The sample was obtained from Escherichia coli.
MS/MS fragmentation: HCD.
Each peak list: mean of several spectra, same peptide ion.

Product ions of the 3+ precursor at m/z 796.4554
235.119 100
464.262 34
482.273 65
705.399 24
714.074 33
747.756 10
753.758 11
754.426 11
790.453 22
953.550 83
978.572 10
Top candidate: REEIERGQVLAKPGTIKPHTK
ID confidence: low
Assignments: 482.273 (y4), 978.572 (y9), 705.399 (b12++), 953.550 (b17++), 464.262 (y4-H2O), 790.453 (precursor-H2O+++), 235.119 (int(PH))